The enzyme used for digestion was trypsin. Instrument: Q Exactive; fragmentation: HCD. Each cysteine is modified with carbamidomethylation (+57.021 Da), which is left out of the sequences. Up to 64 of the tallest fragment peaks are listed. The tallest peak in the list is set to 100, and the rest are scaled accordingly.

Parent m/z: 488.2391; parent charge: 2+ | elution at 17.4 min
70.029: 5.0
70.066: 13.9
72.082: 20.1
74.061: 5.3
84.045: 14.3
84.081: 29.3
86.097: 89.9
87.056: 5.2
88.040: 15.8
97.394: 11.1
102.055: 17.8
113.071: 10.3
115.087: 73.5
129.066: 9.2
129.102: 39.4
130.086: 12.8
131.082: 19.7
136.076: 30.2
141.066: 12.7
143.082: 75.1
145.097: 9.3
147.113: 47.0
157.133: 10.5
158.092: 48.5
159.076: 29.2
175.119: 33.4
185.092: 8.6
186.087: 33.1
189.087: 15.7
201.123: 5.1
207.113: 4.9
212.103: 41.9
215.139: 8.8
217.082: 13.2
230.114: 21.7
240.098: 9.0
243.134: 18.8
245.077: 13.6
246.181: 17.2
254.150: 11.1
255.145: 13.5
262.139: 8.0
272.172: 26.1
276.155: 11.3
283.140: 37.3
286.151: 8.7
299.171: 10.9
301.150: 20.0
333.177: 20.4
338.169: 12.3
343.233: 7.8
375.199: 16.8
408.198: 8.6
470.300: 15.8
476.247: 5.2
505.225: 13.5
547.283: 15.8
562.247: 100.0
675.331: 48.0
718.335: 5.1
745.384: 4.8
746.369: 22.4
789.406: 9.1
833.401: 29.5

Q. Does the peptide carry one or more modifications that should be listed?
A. Modifications to report: none.

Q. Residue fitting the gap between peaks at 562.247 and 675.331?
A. The separation is 113.084, consistent with leucine or isoleucine (L/I) at residue mass 113.084.

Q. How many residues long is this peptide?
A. 11 residues.

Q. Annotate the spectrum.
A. 147.113: y1 +K | 276.155: y2 +E | 333.177: y3 +G | 505.225: y5 +GD | 562.247: y6 +G | 675.331: y7 +I | 338.169: y7++ | 746.369: y8 +A | 833.401: y9 +S | 143.082: b2 +AA | 230.114: b3 +S | 301.150: b4 +A | 129.102: y1-H2O | 130.086: y1-NH3 | 408.198: y9-H2O++ | 212.103: b3-H2O | 283.140: b4-H2O | 115.087: a2 | 131.082: internal AS-CO | 141.066: internal AS-H2O | 159.076: internal AS | 299.171: internal AIGG | 84.045: E-H2O immonium | 84.081: K-NH3 immonium | 86.097: L/I immonium | 88.040: D immonium | 102.055: E immonium

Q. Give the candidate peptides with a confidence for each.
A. AASAIGGDGEK (99%)